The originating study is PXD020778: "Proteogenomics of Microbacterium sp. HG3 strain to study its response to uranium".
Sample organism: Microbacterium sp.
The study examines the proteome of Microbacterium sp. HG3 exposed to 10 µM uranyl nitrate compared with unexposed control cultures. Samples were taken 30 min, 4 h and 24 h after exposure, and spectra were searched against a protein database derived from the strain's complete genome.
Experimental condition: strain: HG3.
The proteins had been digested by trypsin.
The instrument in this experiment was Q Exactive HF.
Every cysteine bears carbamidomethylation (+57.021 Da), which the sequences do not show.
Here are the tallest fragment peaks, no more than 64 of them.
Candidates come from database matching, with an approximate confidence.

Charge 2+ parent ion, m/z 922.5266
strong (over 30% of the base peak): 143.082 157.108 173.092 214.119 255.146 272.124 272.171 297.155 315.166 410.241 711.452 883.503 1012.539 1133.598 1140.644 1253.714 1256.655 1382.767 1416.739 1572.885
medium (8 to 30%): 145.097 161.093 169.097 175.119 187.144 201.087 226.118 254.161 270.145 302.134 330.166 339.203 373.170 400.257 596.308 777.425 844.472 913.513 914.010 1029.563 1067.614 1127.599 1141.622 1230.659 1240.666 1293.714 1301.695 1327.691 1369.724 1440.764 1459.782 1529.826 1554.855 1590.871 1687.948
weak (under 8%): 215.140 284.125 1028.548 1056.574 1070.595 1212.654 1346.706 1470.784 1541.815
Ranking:
1) RPPLSPEQIDNVLIPR (confidence 99%)
Molecular formula: C82H138N24O24 | Theoretical neutral mass: 1843.0316 Da | Mass error: +3.8 ppm | Intensity explained: 31% | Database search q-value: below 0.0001 | Neutral mass: 1843.039 Da | Order not shown by the fragments: P3-S5, P6-E7, Q8-D10, N11-V12
Fragment assignments: 175.119 -> y1, 272.171 -> y2, 711.452 -> y6, 1067.614 -> y9, 1293.714 -> y11, 1590.871 -> y14, 1687.948 -> y15, 844.472 -> y15^2, 254.161 -> b2, 777.425 -> b7, 1133.598 -> b10, 1346.706 -> b12, 1459.782 -> b13, 1572.885 -> b14, 157.108 -> y1-18, 255.146 -> y2-17, 1554.855 -> b14-18, 913.513 -> parent-18^2, 914.010 -> parent-17^2
Likely also present: AAATIDALREKLETAEAA, 2+, precursor 922.49. Ions: 143.082 -> b2, 161.093 -> y2, 214.119 -> b3, 315.166 -> b4, 883.503 -> b9, 1012.539 -> b10, 1253.714 -> b12, 1382.767 -> b13, 1416.739 -> y13